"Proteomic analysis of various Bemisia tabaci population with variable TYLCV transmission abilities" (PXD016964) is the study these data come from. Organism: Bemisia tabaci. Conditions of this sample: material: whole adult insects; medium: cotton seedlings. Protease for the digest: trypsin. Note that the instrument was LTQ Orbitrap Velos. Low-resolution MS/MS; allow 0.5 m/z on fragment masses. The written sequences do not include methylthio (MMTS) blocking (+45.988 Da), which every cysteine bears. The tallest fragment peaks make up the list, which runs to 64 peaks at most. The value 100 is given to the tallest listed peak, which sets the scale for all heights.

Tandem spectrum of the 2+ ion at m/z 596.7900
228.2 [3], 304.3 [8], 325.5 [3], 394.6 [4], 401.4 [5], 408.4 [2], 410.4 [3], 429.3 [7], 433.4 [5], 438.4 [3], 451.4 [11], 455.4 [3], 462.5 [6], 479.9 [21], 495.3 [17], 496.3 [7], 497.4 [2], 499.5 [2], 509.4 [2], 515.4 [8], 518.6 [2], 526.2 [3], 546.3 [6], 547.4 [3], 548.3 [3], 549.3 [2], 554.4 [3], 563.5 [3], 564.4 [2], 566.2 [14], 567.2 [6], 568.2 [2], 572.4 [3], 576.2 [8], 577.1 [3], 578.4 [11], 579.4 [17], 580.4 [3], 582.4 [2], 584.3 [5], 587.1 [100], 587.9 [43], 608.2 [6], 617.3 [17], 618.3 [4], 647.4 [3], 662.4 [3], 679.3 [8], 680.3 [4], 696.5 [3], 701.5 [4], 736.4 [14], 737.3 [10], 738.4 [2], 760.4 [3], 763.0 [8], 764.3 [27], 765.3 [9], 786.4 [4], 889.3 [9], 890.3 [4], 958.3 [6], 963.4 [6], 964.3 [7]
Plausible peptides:
  YAGHFALEER [confident]
Error: -1.5 ppm; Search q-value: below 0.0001; Protein match: Uncharacterized protein (BEMITA_LOCUS1646, A0A9P0A118); Position in protein: 511-520; Protein's organism: Bemisia tabaci; Order not shown by the fragments: E9-R10
Peak annotations: y2 at 304.3 | y3 at 433.4 | y4 at 546.3 | y5 at 617.3 | y6 at 764.3 | y7^2 at 451.4 | y8 at 958.3 | y8^2 at 479.9 | y9^2 at 515.4 | b4 at 429.3 | b5 at 576.2 | b6 at 647.4 | b7 at 760.4 | b8 at 889.3 | y4 iso1 at 547.4 | b5 iso1 at 577.1 | y5 iso1 at 618.3 | y6 iso1 at 765.3 | b8 iso1 at 890.3